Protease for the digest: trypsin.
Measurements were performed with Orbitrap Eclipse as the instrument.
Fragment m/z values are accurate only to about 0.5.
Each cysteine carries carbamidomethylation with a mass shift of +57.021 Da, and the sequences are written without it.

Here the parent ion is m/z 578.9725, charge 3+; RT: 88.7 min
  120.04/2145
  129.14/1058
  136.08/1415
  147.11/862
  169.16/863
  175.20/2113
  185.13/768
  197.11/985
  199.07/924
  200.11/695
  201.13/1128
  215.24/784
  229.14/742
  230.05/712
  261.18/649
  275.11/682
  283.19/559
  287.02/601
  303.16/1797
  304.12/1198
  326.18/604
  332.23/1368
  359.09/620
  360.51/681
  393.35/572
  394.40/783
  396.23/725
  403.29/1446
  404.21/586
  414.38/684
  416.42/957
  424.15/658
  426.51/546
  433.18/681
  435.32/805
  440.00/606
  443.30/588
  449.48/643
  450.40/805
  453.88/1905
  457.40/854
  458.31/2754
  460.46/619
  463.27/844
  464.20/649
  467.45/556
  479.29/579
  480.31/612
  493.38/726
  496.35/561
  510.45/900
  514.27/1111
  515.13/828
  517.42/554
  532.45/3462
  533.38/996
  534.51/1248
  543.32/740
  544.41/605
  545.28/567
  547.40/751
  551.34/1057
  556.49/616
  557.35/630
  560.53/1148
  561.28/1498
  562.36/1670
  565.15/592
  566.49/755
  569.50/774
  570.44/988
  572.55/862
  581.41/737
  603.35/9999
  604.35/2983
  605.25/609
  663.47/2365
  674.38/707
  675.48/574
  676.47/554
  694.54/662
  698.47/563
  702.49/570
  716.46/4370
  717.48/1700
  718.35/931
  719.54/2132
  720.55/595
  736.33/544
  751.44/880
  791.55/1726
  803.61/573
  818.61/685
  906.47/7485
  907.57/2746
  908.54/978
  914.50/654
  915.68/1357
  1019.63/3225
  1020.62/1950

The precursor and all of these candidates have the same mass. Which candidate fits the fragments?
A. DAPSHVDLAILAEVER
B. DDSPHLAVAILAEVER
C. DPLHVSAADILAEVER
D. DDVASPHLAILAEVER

Result: C, DPLHVSAADILAEVER.

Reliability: 0.99
Peak annotations: 175.20 = y1, 185.13 = a2, 326.18 = b3, 396.23 = b8²⁺, 403.29 = y3, 435.32 = a4, 453.88 = b9²⁺, 463.27 = b4, 510.45 = b10²⁺, 532.45 = y4, 533.38 = y4 iso1, 562.36 = b5, 603.35 = y5, 604.35 = y5 iso1, 698.47 = y6-H2O, 716.46 = y6, 717.48 = y6 iso1, 791.55 = b8, 906.47 = b9, 907.57 = b9 iso1, 1019.63 = b10, 1020.62 = b10 iso1